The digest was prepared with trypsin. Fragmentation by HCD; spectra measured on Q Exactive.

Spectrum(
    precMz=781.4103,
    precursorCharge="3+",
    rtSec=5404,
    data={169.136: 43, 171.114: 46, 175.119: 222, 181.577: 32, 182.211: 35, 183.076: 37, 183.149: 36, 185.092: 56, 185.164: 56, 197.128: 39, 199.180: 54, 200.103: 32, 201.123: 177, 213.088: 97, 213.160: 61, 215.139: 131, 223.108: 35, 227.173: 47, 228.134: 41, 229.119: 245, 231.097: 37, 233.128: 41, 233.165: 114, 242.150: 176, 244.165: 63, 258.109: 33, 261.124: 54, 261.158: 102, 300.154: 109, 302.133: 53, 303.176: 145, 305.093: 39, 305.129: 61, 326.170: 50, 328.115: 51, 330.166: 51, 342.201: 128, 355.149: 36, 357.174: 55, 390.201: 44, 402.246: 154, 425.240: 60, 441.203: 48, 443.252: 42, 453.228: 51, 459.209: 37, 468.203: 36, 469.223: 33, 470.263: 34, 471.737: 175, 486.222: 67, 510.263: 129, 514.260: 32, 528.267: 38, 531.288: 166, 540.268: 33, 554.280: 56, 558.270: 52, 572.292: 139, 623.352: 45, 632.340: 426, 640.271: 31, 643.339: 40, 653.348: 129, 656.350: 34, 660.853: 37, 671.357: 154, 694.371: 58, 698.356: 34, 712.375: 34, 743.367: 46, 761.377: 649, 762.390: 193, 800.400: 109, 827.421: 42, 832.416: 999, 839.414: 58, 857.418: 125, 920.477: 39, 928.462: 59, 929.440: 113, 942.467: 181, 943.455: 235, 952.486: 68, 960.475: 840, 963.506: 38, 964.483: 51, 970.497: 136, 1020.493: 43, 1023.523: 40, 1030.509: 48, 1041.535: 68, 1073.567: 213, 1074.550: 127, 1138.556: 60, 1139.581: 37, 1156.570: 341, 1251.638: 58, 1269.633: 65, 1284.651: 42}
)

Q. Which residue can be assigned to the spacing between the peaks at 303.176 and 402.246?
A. The spacing of 99.070 matches valine (V), whose residue mass is 99.068.

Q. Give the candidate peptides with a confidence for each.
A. LDLTEVEGLADLLQAETEVQR (99%)

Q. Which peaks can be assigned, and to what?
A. 171.114 is int. GL, 175.119 is y1, 197.128 is int. LT-H2O, 199.180 is int. LL-CO, 200.103 is int. QA, 201.123 is a2, 213.088 is int. TE-H2O, 215.139 is int. LT, 227.173 is int. LL, 228.134 is int. VQ, 229.119 is b2, 231.097 is int. TE, 242.150 is int. LQ, 300.154 is int. EGL, 302.133 is int. AET, 303.176 is y2, 330.166 is int. DLT, 342.201 is b3, 357.174 is int. EVQ, 402.246 is y3, 425.240 is b4-H2O, 443.252 is b4, 459.209 is int. DLTE, 470.263 is int. DLLQ, 471.737 is y8-H2O++, 514.260 is y4-NH3, 531.288 is y4, 554.280 is b5-H2O, 572.292 is b5, 632.340 is y5, 653.348 is b6-H2O, 671.357 is b6, 743.367 is y6-H2O, 761.377 is y6, 800.400 is b7, 827.421 is y15-H2O++, 832.416 is y7, 839.414 is b8-H2O, 857.418 is b8, 942.467 is y8-H2O, 943.455 is y8-NH3, 952.486 is b9-H2O, 960.475 is y8, 970.497 is b9, 1023.523 is b10-H2O, 1041.535 is b10, 1073.567 is y9, 1138.556 is b11-H2O, 1156.570 is b11, 1251.638 is b12-H2O, 1284.651 is y11-NH3

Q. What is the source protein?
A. tRNA modification GTPase GTPBP3, mitochondrial (PSYICH_LOCUS10594, A0A9P0GBS5), residues 141 to 161.

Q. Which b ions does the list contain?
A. b2, b3, b4, b5, b6, b7, b8, b9, b10 and b11.

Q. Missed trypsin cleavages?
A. No.